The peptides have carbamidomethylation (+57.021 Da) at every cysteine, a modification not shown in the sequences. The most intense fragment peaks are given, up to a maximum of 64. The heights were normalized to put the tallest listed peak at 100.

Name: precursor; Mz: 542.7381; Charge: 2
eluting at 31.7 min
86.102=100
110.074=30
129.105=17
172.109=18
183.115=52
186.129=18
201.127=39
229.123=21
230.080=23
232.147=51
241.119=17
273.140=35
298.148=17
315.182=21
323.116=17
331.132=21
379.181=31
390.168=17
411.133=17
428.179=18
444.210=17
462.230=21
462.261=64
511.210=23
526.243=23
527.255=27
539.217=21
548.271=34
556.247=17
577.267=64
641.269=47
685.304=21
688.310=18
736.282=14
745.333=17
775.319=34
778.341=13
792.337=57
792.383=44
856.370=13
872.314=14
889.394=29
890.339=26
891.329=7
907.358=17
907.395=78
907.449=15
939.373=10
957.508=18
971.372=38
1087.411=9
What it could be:
1. LDNTDFM(ox)GR (prob. 90%)
Modifications: oxidation on M7; Formula: C44H69N13O17S; Calculated monoisotopic mass: 1083.4655 Da; Precursor error: -3.6 ppm; Matched intensity: 20%; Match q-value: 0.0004; Order taken from the database: N3-T4, M7-R9
Annotation:
* 201.13 = a2
* 379.18 = y3
* 444.21 = b4
* 526.24 = y4
* 641.27 = y5
* 856.37 = y7
* 907.40 = y8-CH4SO
* 971.37 = y8

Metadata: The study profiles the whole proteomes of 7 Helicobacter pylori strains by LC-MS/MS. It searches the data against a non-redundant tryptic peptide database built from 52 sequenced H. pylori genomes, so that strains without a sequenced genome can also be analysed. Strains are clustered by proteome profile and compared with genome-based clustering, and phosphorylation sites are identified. The sample: organism: Helicobacter pylori. The peptides come from proteins digested with trypsin.